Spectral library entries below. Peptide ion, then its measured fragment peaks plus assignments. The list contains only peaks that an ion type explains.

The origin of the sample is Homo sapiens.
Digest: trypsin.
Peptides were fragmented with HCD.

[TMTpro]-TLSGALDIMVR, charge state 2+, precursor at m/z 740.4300
112.087;20 (R-NH3 immonium)
158.092;12 (y1-NH3)
175.119;75 (y1)
257.161;16 (y2-NH3)
274.187;7 (y2)
305.215;37 (cleaved tag)
406.262;21 (b1)
518.311;100 (y4)
633.336;7 (y5)
663.397;9 (b4)
734.438;14 (b5)
961.515;9 (y9)
962.539;38 (b7)
1074.599;6 (y10)
Assignment confidence: very strong

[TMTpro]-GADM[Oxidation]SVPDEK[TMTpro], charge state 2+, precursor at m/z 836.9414
305.216;10 (cleaved tag)
362.237;6 (b1)
405.279;4 (a2)
433.274;7 (b2)
451.322;17 (y1)
520.307;13 (a3)
548.301;33 (b3)
580.364;27 (y2)
631.338;5 (b4-CH4SO)
695.334;3 (b4)
695.398;3 (y3)
718.369;24 (b5-CH4SO)
754.375;3 (a5)
764.356;3 (b5-H2O)
782.368;11 (b5)
792.442;100 (y4)
804.940;52 (precursor-CH4SO 2+)
817.438;34 (b6-CH4SO)
853.441;9 (a6)
863.427;3 (b6-H2O)
881.436;15 (b6)
891.512;11 (y5)
978.544;6 (y6)
1029.517;10 (b8-CH4SO)
1061.583;7 (y7-CH4SO)
1093.517;4 (b8)
1125.584;2 (y7)
1158.558;4 (b9-CH4SO)
Assignment confidence: very strong

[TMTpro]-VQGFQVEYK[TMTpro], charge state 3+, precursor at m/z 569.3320
120.081;100 (F immonium)
136.075;20 (Y immonium)
177.102;12 (int. GF-CO)
200.139;4 (int. QV-CO)
201.123;5 (int. VE-CO)
205.097;4 (int. GF)
211.108;1 (int. VE-H2O)
226.165;1 (y1 2+)
228.134;1 (int. QV)
229.118;4 (int. VE)
276.134;5 (int. FQ)
305.216;8 (cleaved tag)
307.697;3 (y2 2+)
333.155;2 (int. QGF)
376.290;9 (a1)
404.285;29 (b1)
451.322;47 (y1)
504.349;2 (a2)
532.344;27 (b2)
561.370;2 (a3)
572.338;5 (b3-NH3)
589.365;83 (b3)
614.385;42 (y2)
708.438;18 (a4)
719.405;2 (b4-NH3)
725.417;8 (y3-H2O)
736.433;39 (b4)
743.428;25 (y3)
836.496;5 (a5)
842.496;9 (y4)
864.491;28 (b5)
953.529;2 (y5-NH3)
963.558;2 (b6)
1092.601;1 (b7)
Assignment confidence: very strong